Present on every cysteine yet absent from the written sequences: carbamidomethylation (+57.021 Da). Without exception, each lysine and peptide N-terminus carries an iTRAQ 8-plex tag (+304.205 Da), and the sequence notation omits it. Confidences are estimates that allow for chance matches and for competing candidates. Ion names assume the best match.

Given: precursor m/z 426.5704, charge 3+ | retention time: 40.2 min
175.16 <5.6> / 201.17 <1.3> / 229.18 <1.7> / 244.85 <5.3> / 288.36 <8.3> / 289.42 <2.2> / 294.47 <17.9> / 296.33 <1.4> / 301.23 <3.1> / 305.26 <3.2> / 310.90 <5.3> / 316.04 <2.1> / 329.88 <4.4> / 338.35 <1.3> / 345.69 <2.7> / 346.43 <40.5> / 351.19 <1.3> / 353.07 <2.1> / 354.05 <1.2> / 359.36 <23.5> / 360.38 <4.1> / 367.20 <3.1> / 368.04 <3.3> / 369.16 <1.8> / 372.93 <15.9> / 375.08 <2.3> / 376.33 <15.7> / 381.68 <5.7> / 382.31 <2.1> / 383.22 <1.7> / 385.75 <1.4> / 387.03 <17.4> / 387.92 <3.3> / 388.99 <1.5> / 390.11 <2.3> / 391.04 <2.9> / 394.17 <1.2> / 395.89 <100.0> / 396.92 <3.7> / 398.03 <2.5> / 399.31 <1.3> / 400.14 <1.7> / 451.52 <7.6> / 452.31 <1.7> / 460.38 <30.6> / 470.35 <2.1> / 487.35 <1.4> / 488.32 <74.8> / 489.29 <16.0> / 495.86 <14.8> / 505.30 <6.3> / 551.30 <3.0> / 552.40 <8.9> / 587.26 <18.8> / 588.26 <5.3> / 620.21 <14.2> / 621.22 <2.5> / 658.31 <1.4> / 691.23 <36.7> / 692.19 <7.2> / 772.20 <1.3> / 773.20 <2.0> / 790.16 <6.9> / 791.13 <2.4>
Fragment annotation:
mz,ion
175.16,y1 +R
288.36,y2 +I
359.36,y3 +A
488.32,y4 +E
244.85,y4++
587.26,y5 +V
294.47,y5++
329.88,y6++ +A
376.33,b1 +A
505.30,b2 +E
620.21,b3 +D
691.23,b4 +A
346.43,b4++
395.89,b5++ +V
460.38,b6++ +E
495.86,b7++ +A
552.40,b8++ +I
387.03,y7++ or b5-H2O++
360.38,y3 M+1
489.29,y4 M+1
588.26,y5 M+1
621.22,b3 M+1
692.19,b4 M+1
Candidate: AEDAVEAIR - 99%
Precursor mass error: -2.8 ppm; Share of listed intensity explained: 80%; Cleavages seen: 8 of 8

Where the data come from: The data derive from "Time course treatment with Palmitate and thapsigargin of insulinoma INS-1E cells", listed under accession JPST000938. Sampled organism(s): Rattus rattus. Recorded for this sample: material: INS-1E insulinoma cells; strain: INS-1E. Digestion was done with trypsin. Instrument: LTQ Orbitrap Velos, CID. Expect fragment mass errors of up to 0.5 m/z.